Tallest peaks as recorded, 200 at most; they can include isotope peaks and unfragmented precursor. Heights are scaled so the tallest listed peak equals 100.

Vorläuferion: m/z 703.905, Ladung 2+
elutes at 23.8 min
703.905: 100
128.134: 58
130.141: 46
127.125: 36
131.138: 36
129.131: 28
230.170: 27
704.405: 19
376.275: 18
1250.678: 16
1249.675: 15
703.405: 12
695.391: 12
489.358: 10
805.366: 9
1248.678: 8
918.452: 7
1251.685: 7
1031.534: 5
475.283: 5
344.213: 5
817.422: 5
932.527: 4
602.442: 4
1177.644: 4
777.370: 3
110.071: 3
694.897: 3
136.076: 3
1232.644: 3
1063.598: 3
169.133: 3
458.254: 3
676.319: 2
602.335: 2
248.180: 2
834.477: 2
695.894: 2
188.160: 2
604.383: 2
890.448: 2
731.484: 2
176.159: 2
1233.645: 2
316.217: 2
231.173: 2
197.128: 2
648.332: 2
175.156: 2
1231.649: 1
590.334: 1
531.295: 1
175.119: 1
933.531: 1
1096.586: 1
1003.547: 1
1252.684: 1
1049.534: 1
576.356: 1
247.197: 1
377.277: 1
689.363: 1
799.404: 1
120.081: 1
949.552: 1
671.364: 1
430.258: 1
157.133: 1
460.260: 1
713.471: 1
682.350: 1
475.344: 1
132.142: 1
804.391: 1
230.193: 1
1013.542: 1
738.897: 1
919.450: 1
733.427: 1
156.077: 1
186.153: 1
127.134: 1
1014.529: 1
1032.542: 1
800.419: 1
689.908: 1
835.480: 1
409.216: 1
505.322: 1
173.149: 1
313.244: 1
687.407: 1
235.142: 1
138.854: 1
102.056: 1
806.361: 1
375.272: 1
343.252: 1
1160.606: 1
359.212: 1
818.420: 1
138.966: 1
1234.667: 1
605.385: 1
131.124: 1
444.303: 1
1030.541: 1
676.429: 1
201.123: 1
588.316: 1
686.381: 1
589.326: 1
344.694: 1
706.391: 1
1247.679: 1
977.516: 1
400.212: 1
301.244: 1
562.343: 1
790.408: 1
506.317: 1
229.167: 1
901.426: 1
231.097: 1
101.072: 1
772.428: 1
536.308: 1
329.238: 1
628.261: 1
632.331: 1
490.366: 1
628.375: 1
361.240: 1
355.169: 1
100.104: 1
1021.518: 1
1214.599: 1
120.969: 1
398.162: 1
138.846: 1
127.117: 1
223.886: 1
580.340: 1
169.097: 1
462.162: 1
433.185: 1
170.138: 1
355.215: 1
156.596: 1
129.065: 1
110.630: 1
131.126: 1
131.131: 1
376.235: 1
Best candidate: (+229.16)-NNW(+31.99)EILK(+229.16) [90%]
Molecular formula: C58[13C]8H105N13[15N]2O18
Monoisotopic mass: 1405.7971 Da
Explained intensity: 74%
Bonds covered: 6 of 6
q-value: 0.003
Protein match: Cadherin-17 (CDH17, A0A8V0YEJ3)
Residues: 712-718
Fragment ions: 102.06 imm E, 127.13 reporter, 127.13 reporter, 128.13 reporter, 129.13 reporter, 130.14 reporter, 131.13 reporter, 131.14 reporter, 132.14 reporter iso1, 230.17 tag ion, 231.17 tag ion iso1, 316.22 a(1), 344.21 b(1), 376.28 y(1), 377.28 y(1) iso1, 430.26 a(2), 458.25 b(2), 462.16 internal-NW(+31.99)E, 475.28 y(5)^2+, 489.36 y(2), 490.37 y(2) iso1, 602.44 y(3), 648.33 a(3), 676.32 b(3), 694.90 p-H2O^2+, 695.39 p-NH3^2+, 695.89 p-NH3^2+ iso1, 703.91 p^2+, 704.41 p^2+ iso1, 713.47 y(4)-H2O, 731.48 y(4), 777.37 a(4), 805.37 b(4), 901.43 b(5)-NH3, 918.45 b(5), 919.45 b(5) iso1, 932.53 y(5)-NH3, 933.53 y(5)-NH3 iso1, 949.55 y(5), 1031.53 b(6), 1032.54 b(6) iso1, 1063.60 y(6)

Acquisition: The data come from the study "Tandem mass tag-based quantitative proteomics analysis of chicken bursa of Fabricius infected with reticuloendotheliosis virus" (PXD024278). The biological source of the sample is Gallus gallus. Protein cleavage by trypsin. The fragmentation method was HCD, and the measurements were made on Q Exactive Plus.